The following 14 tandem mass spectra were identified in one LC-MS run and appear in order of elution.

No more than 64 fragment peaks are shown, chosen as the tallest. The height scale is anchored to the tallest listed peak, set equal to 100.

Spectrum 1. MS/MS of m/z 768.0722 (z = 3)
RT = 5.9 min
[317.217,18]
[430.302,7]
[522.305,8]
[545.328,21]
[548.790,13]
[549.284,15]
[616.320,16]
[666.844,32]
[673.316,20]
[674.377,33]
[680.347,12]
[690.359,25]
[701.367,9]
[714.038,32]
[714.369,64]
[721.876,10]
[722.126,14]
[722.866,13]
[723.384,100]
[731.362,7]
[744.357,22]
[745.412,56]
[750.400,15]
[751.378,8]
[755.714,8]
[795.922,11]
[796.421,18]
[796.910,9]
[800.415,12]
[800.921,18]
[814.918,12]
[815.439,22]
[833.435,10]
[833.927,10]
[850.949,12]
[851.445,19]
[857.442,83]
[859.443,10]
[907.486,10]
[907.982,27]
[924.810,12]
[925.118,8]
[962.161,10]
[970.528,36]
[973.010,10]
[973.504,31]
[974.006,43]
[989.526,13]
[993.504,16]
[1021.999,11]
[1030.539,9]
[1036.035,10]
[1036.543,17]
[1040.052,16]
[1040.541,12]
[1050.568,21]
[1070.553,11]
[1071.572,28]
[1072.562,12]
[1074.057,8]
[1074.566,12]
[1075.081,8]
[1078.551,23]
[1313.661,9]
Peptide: AMLEDIAILTGGQMIAEDLGLK (firm, 99%)
Monoisotopic mass: 2301.1960 Da
Mass error: -0.5 ppm
Explained peaks: 317.217 = y3, 430.302 = y4, 545.328 = y5, 674.377 = y6, 745.412 = y7, 989.526 = y9, 616.320 = y12(2+), 666.844 = y13(2+), 723.384 = y14(2+), 815.439 = y16(2+), 1050.568 = y20(2+), 673.316 = b6, 744.357 = b7, 857.442 = b8, 970.528 = b9, 1071.572 = b10

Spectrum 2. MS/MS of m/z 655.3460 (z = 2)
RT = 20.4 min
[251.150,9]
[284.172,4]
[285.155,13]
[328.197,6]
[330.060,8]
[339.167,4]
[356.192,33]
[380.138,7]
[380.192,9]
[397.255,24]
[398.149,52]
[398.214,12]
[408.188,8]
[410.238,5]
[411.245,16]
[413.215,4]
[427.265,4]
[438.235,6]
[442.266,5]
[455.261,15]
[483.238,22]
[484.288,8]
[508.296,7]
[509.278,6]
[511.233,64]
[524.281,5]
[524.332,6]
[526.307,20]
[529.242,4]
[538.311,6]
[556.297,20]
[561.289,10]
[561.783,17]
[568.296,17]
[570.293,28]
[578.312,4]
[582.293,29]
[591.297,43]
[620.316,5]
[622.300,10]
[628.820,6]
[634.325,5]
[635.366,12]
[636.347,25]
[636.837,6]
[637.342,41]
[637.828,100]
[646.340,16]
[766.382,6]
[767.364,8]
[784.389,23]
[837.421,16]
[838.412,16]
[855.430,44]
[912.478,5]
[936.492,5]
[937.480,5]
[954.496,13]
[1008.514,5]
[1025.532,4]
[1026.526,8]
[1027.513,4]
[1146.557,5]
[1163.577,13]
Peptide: AVNAVAEEKNHK (firm, 99%)
Monoisotopic mass: 1308.6786 Da
Mass error: -0.9 ppm
Explained peaks: 284.172 = y2, 398.214 = y3, 855.430 = y7, 954.496 = y8, 1025.532 = y9, 570.293 = y10(2+), 285.155 = b3, 356.192 = b4, 455.261 = b5, 784.389 = b8, 912.478 = b9, 1026.526 = b10, 1163.577 = b11, 582.293 = b11(2+), 508.296 = y4-H2O, 837.421 = y7-H2O, 838.412 = y7-NH3, 936.492 = y8-H2O, 937.480 = y8-NH3, 561.289 = y10-H2O(2+), 561.783 = y10-NH3(2+), 339.167 = b4-NH3, 438.235 = b5-NH3, 509.278 = b6-NH3, 767.364 = b8-NH3, 1008.514 = b10-H2O, 1146.557 = b11-NH3, 328.197 = a4, 427.265 = a5, 646.340 = p-H2O(2+)

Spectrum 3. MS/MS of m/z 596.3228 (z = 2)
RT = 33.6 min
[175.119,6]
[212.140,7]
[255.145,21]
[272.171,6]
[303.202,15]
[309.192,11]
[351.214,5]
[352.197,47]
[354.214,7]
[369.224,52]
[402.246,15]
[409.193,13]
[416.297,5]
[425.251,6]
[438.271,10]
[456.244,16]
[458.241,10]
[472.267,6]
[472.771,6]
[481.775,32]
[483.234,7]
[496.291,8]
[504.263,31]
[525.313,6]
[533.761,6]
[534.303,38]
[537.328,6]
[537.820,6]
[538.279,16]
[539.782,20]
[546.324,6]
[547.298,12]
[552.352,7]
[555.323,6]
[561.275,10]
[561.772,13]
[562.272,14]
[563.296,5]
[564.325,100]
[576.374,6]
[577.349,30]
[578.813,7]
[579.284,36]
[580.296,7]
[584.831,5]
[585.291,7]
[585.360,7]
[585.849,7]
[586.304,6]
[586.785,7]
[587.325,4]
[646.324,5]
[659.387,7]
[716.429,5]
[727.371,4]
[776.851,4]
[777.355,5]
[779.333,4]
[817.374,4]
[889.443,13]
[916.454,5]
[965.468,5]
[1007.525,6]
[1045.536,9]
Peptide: IAGSM(+15.99)AVKDGVK (good, 90%)
Monoisotopic mass: 1190.6329 Da
Mass error: -1.6 ppm
Explained peaks: 303.202 = y3, 546.324 = y5, 716.429 = y7, 1007.525 = y10, 504.263 = y10(2+), 539.782 = y11(2+), 646.324 = b7, 889.443 = b9, 1045.536 = b11, 472.267 = y10-CH4SO(2+), 564.325 = p-CH4SO(2+), 472.771 = y10-CH4SO(2+) 13C

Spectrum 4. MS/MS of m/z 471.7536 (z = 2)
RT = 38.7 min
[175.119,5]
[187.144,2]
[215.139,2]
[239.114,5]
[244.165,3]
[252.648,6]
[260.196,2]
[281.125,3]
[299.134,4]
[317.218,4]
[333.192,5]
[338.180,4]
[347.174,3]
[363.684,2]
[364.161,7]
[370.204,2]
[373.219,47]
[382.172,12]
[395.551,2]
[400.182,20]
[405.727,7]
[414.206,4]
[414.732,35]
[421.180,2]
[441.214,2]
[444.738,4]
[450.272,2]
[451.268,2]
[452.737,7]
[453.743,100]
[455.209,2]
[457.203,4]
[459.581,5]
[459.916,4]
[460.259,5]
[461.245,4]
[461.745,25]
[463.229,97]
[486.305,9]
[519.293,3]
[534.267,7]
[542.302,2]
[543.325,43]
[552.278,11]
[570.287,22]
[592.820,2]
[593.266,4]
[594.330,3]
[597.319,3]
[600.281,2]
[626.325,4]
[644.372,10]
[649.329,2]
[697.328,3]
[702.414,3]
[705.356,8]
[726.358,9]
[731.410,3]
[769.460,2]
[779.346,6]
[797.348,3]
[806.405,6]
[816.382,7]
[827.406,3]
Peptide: GGPSTGLPTR (firm, 99%)
Monoisotopic mass: 941.4930 Da
Mass error: -0.4 ppm
Explained peaks: 175.119 = y1, 373.219 = y3, 486.305 = y4, 543.325 = y5, 644.372 = y6, 731.410 = y7, 414.732 = y8(2+), 299.134 = b4, 400.182 = b5, 457.203 = b6, 570.287 = b7, 405.727 = y8-H2O(2+), 281.125 = b4-H2O, 382.172 = b5-H2O, 552.278 = b7-H2O, 649.329 = b8-H2O

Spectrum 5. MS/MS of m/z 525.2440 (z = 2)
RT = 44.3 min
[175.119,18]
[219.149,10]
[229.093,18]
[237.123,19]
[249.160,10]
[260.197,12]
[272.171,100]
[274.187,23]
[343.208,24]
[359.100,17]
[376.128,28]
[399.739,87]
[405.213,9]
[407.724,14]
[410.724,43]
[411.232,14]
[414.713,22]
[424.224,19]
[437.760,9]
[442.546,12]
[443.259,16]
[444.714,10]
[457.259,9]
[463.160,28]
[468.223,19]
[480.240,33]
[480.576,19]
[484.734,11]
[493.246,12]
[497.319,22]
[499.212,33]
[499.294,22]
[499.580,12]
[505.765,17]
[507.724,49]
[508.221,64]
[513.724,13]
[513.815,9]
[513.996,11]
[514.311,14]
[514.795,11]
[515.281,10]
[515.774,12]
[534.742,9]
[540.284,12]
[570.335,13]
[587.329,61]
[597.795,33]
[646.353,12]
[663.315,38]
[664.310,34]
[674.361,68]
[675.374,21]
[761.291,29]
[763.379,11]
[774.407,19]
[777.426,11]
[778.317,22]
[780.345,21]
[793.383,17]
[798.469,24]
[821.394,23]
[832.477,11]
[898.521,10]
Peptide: NNM(+15.99)SPFAPR (firm, 99%)
Monoisotopic mass: 1048.4760 Da
Mass error: -2.4 ppm
Explained peaks: 175.119 = y1, 272.171 = y2, 343.208 = y3, 587.329 = y5, 674.361 = y6, 821.394 = y7, 468.223 = y8(2+), 229.093 = b2, 376.128 = b3, 463.160 = b4, 778.317 = b7, 359.100 = b3-NH3, 761.291 = b7-NH3, 493.246 = p-CH4SO(2+)

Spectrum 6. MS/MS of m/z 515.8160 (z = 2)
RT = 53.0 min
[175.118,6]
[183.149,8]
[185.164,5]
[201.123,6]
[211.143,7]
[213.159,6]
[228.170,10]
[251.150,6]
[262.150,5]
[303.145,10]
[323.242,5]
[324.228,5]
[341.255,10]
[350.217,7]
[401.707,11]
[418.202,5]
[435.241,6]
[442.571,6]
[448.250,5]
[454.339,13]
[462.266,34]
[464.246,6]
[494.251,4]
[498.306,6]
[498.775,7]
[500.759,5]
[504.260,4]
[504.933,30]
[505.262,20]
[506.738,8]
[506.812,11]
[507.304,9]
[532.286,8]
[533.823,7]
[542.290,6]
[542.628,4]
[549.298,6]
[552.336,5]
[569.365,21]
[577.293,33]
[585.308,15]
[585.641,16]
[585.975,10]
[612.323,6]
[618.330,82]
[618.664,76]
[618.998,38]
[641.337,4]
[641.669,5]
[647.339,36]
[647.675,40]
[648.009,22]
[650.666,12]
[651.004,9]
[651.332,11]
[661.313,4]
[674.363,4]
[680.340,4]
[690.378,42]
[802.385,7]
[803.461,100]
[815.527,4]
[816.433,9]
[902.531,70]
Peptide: KVILDSLSR (firm, 99%)
Monoisotopic mass: 1029.6182 Da
Mass error: -0.8 ppm
Explained peaks: 175.118 = y1, 262.150 = y2, 462.266 = y4, 577.293 = y5, 690.378 = y6, 803.461 = y7, 902.531 = y8, 228.170 = b2, 341.255 = b3, 454.339 = b4, 569.365 = b5, 211.143 = b2-NH3, 323.242 = b3-H2O, 324.228 = b3-NH3, 552.336 = b5-NH3, 506.812 = p-H2O(2+), 507.304 = p-NH3(2+)

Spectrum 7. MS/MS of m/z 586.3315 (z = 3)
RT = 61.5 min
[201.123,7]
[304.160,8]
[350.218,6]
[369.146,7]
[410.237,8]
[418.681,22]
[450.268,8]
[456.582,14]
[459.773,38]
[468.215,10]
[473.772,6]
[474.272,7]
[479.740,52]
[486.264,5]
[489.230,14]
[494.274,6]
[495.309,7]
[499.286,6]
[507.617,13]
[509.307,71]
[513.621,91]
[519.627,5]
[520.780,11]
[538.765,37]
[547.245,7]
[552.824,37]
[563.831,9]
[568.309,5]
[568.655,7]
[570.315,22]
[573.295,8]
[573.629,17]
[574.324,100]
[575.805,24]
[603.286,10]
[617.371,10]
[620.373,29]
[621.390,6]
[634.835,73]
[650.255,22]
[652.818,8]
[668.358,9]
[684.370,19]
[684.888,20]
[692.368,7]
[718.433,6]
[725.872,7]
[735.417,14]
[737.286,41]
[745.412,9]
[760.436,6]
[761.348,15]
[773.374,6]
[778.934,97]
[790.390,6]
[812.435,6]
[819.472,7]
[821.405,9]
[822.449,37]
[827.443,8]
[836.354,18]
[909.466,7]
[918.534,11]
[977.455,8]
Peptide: ISSTELNIPVKVGSGQK (good, 90%)
Monoisotopic mass: 1755.9731 Da
Mass error: -0.2 ppm
Explained peaks: 450.268 = y9(2+), 563.831 = y11(2+), 620.373 = y12(2+), 684.888 = y13(2+), 735.417 = y14(2+), 778.934 = y15(2+), 519.627 = y15(3+), 822.449 = y16(2+), 201.123 = b2

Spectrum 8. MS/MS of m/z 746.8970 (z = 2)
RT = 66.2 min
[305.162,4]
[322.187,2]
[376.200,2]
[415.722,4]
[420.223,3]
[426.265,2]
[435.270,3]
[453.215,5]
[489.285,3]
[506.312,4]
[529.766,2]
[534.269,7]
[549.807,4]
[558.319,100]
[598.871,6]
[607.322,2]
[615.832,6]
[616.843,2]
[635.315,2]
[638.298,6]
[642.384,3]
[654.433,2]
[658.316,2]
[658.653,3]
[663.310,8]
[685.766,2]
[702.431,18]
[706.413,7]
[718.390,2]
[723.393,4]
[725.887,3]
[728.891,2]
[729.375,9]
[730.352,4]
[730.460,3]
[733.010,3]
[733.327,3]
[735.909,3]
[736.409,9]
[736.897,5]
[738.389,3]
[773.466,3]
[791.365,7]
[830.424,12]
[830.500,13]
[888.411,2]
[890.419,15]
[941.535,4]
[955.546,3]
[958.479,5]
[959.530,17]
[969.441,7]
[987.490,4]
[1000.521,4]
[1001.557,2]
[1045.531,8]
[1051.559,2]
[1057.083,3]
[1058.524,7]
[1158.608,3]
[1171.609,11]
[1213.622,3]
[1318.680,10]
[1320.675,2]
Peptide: VYDREGAPVALFR (firm, 99%)
Monoisotopic mass: 1491.7834 Da
Mass error: -2.7 ppm
Explained peaks: 322.187 = y2, 435.270 = y3, 506.312 = y4, 702.431 = y6, 773.466 = y7, 959.530 = y9, 558.319 = y10(2+), 615.832 = y11(2+), 534.269 = b4, 663.310 = b5, 791.365 = b7, 888.411 = b8, 987.490 = b9, 1058.524 = b10, 529.766 = b10(2+), 1171.609 = b11, 1318.680 = b12, 305.162 = y2-NH3, 489.285 = y4-NH3, 549.807 = y10-NH3(2+), 1213.622 = y11-NH3, 607.322 = y11-NH3(2+), 635.315 = a5, 738.389 = p-NH3(2+)

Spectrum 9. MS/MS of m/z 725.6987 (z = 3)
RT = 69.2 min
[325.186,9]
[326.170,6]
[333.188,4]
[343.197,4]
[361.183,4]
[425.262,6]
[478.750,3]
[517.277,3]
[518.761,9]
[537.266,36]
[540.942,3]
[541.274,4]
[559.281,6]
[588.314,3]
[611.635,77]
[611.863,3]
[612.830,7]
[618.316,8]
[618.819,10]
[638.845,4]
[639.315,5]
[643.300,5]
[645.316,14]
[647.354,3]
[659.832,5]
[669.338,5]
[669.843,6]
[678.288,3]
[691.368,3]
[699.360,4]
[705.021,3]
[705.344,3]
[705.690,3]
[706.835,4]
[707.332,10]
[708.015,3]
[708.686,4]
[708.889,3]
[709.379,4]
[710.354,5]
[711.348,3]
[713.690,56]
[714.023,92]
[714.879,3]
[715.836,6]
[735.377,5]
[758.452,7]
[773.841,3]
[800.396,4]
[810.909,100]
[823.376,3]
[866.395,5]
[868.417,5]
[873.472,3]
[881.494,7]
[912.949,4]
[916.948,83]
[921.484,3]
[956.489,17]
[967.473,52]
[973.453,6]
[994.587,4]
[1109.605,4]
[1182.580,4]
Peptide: QLTPDPWTTVGTRYPEGTR (firm, 99%)
Monoisotopic mass: 2174.0756 Da
Mass error: -0.6 ppm
Explained peaks: 333.188 = y3, 559.281 = y5, 518.761 = y9(2+), 618.819 = y11(2+), 669.338 = y12(2+), 810.909 = y14(2+), 868.417 = y15(2+), 916.948 = y16(2+), 611.635 = y16(3+), 967.473 = y17(2+), 645.316 = y17(3+), 343.197 = b3, 541.274 = y5-H2O, 325.186 = b3-H2O, 326.170 = b3-NH3, 537.266 = b5-H2O, 800.396 = b14-NH3(2+), 912.949 = b16-H2O(2+), 669.843 = y12(2+) 13C

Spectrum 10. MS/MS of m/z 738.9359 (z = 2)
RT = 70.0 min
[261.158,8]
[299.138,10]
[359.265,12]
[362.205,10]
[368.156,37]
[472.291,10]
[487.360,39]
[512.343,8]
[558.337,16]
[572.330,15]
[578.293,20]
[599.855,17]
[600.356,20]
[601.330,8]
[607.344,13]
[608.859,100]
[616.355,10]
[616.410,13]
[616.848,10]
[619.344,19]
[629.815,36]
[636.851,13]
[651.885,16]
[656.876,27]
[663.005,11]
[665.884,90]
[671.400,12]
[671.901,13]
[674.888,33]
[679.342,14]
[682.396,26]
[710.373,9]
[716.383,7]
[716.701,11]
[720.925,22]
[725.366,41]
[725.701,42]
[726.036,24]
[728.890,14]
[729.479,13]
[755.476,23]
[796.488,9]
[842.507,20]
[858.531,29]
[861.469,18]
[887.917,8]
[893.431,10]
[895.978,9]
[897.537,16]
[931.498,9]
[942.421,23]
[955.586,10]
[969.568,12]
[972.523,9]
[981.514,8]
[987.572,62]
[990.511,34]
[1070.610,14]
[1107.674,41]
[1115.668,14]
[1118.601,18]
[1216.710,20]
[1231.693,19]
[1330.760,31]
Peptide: IFTKEEIEKLVK (firm, 99%)
Monoisotopic mass: 1475.8599 Da
Mass error: -1.8 ppm
Explained peaks: 359.265 = y3, 487.360 = y4, 616.410 = y5, 729.479 = y6, 858.531 = y7, 987.572 = y8, 1115.668 = y9, 558.337 = y9(2+), 1216.710 = y10, 608.859 = y10(2+), 682.396 = y11(2+), 261.158 = b2, 362.205 = b3, 619.344 = b5, 861.469 = b7, 990.511 = b8, 1118.601 = b9, 1231.693 = b10, 616.355 = b10(2+), 1330.760 = b11, 665.884 = b11(2+), 969.568 = y8-H2O, 599.855 = y10-H2O(2+), 472.291 = b4-H2O, 601.330 = b5-H2O, 607.344 = b10-H2O(2+), 656.876 = b11-H2O(2+), 600.356 = y10-H2O(2+) 13C

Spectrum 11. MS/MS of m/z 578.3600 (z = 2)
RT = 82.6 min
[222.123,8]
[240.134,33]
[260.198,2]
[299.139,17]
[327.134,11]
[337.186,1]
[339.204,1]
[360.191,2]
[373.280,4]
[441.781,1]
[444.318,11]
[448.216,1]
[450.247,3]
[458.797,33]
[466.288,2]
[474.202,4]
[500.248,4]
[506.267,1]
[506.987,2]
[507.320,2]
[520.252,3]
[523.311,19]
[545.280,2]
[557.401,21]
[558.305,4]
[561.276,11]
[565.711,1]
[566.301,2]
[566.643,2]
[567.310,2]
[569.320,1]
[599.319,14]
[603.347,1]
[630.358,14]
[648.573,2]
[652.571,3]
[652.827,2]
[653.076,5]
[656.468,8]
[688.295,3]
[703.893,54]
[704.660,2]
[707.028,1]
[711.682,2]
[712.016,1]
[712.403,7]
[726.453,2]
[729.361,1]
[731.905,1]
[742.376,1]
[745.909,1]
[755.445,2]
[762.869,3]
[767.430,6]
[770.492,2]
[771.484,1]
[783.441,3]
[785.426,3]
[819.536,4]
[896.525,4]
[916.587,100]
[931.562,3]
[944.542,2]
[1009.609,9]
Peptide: (-17.03)-QKPYVLALIK (firm, 99%)
Monoisotopic mass: 1154.7063 Da
Mass error: -0.8 ppm
Explained peaks: 260.198 = y2, 373.280 = y3, 444.318 = y4, 557.401 = y5, 656.468 = y6, 819.536 = y7, 916.587 = y8, 458.797 = y8(2+), 240.134 = b2, 337.186 = b3, 500.248 = b4, 599.319 = b5, 712.403 = b6, 783.441 = b7, 896.525 = b8, 1009.609 = b9, 222.123 = b2-H2O, 755.445 = a7, 360.191 = int(PYV)

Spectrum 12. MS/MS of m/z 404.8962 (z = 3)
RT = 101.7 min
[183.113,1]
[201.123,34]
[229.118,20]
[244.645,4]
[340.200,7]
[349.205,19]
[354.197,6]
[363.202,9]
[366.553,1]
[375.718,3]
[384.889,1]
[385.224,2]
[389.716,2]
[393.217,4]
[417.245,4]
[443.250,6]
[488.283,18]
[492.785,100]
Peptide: DLVHFIAERL (good, 90%)
Monoisotopic mass: 1211.6663 Da
Mass error: +0.4 ppm
Explained peaks: 417.245 = y3, 488.283 = y4, 244.645 = y4(2+), 443.250 = y7(2+), 492.785 = y8(2+), 366.553 = y9(3+), 229.118 = b2, 363.202 = b6(2+), 354.197 = b6-H2O(2+), 389.716 = b7-H2O(2+), 201.123 = a2

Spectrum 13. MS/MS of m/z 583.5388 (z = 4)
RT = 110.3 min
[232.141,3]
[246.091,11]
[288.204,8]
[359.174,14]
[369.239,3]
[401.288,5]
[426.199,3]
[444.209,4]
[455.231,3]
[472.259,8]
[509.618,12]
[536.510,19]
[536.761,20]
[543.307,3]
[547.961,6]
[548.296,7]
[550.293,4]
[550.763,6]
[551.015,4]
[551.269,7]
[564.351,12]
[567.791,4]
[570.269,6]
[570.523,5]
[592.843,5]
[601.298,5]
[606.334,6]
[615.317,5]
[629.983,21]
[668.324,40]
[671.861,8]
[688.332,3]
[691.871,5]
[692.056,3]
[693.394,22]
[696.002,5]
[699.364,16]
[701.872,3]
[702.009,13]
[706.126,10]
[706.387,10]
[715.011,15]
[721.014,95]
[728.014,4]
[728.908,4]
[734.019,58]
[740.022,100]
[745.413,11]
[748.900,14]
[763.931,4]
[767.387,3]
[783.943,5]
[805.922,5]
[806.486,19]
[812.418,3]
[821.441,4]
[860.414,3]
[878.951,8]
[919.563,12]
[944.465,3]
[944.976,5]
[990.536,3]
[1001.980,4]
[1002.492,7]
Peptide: LGGTDMDDAIIKYLMDEFKR (firm, 99%)
Monoisotopic mass: 2330.1287 Da
Mass error: -1.1 ppm
Explained peaks: 551.269 = y8(2+), 615.317 = y9(2+), 671.861 = y10(2+), 763.931 = y12(2+), 509.618 = y12(3+), 821.441 = y13(2+), 547.961 = y13(3+), 878.951 = y14(2+), 944.465 = y15(2+), 629.983 = y15(3+), 1001.980 = y16(2+), 668.324 = y16(3+), 702.009 = y17(3+), 721.014 = y18(3+), 740.022 = y19(3+), 444.209 = b5, 426.199 = b5-H2O, 688.332 = b13-H2O(2+), 548.296 = y13(3+) 13C

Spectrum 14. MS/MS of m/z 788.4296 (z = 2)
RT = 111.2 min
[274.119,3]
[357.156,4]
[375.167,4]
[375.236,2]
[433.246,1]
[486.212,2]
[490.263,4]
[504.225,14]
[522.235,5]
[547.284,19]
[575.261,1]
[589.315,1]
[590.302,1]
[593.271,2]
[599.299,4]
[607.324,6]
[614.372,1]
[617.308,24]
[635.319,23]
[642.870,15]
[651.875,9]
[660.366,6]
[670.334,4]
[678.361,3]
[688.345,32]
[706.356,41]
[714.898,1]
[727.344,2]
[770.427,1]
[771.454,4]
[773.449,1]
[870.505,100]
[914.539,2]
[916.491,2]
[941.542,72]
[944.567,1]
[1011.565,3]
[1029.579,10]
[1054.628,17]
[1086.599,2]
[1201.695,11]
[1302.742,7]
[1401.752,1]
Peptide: SWTFIAPLLGDLSR (firm, 99%)
Monoisotopic mass: 1574.8457 Da
Mass error: -0.7 ppm
Explained peaks: 375.236 = y3, 490.263 = y4, 547.284 = y5, 660.366 = y6, 773.449 = y7, 870.505 = y8, 941.542 = y9, 1054.628 = y10, 1201.695 = y11, 1302.742 = y12, 651.875 = y12(2+), 274.119 = b2, 375.167 = b3, 522.235 = b4, 635.319 = b5, 706.356 = b6, 916.491 = b8, 1029.579 = b9, 1086.599 = b10, 1401.752 = b13, 642.870 = y12-H2O(2+), 357.156 = b3-H2O, 504.225 = b4-H2O, 617.308 = b5-H2O, 688.345 = b6-H2O, 1011.565 = b9-H2O, 607.324 = a5, 678.361 = a6, 433.246 = int(TFIA)

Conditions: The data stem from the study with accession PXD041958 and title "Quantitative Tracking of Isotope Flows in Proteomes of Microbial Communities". The study develops a proteomic stable isotope probing method that identifies and quantifies 15N incorporation into thousands of proteins from microbial community samples. It was validated with acid mine drainage biofilm standards of known 15N enrichment and then used to follow 15N flow from established into regrowing biofilms over time. These runs are repeat injections of one dynamic SIP sample at the first time point. The sample: organism: acid mine drainage microbial community; material: biofilm; time: time point 0; setting: laboratory bioreactor, 40 °C, aerobic. Digestion of the proteins employed trypsin. Fragment spectra were generated by CID and measured on LTQ Orbitrap Velos.